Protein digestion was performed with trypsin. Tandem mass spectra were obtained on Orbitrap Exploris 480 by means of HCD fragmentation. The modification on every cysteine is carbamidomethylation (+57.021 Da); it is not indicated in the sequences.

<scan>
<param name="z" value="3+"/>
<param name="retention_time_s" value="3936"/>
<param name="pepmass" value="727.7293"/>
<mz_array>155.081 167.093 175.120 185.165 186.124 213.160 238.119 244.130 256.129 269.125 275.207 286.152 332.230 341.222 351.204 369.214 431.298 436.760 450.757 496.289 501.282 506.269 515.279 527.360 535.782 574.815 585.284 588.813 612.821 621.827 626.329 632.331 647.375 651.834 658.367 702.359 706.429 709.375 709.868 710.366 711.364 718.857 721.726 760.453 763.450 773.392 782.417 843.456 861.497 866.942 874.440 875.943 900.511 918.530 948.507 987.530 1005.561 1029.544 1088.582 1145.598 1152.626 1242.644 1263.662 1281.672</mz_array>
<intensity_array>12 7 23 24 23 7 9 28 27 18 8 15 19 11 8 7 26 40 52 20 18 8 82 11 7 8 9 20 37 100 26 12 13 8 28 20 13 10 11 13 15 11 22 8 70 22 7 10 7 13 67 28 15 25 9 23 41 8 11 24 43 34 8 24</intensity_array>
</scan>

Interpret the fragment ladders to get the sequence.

The 3+ precursor at m/z 727.7293 corresponds to a neutral mass of 2180.166 Da.

y ladder, read from the C-terminal end, beginning with water plus a proton (19.018):
y2 275.207: +256.189 = tentatively K + K
y3 332.230: +57.023 = G
y4 431.298: +99.068 = V
y6 647.375: +216.077 = a gap that could be D + T, or E + S
y7 760.453: +113.078 = L/I
y8 861.497: +101.044 = T
y9 918.530: +57.033 = G
y10 1005.561: +87.031 = S
y11 1152.626: +147.065 = F
y12 1281.672: +129.046 = E
Going from the last y ion to the whole peptide (MH+): 899.50 = an unresolved gap

Start at 1.007 (a proton) and follow the b series from the N-terminus:
b2 286.152: +285.145 = a gap that could be E + R, or V + W
b4 496.289: +210.137 = a gap that could be L/I + P
b6 706.429: +210.140 = a gap that could be L/I + P
b7 763.450: +57.021 = G
b8 900.511: +137.061 = H
b9 1029.544: +129.033 = E
b11 1263.662: +234.118 = a gap that could be A + Y, or F + S, or H + P

Together the steps give [285.145][210.137][210.140]GHEFSGTL[216.077]VG[256.189], with each open stretch written as its mass. Mass does not tell L from I, so L stands for either.

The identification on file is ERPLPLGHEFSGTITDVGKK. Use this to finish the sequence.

Gap 285.145 -> ER (285.144)
Gap 210.137 -> PL (210.137)
Gap 210.140 -> PL (210.137)
Gap 216.077 -> TD (216.075)
Gap 256.189 -> KK (256.190)
Its calculated mass is 2180.159 Da, and the precursor gives 2180.166.

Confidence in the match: firm, 98%
Peak annotations:
* 186.12 = internal GK
* 269.13 = b2-NH3
* 275.21 = y2
* 286.15 = b2
* 332.23 = y3
* 431.30 = y4
* 450.76 = b8^2
* 496.29 = b4
* 506.27 = b9-H2O^2
* 515.28 = b9^2
* 588.81 = b10^2
* 632.33 = b11^2
* 647.38 = y6
* 651.83 = b12-H2O^2
* 702.36 = b13-H2O^2
* 706.43 = b6
* 709.87 = y13^2
* 710.37 = y13^2 13C
* 711.36 = b13^2
* 721.73 = p-H2O^3
* 760.45 = y7
* 763.45 = b7
* 843.46 = y16^2
* 861.50 = y8
* 866.94 = b16-H2O^2
* 875.94 = b16^2
* 900.51 = b8
* 918.53 = y9
* 948.51 = y18^2
* 1005.56 = y10
* 1029.54 = b9
* 1152.63 = y11
* 1263.66 = b11
* 1281.67 = y12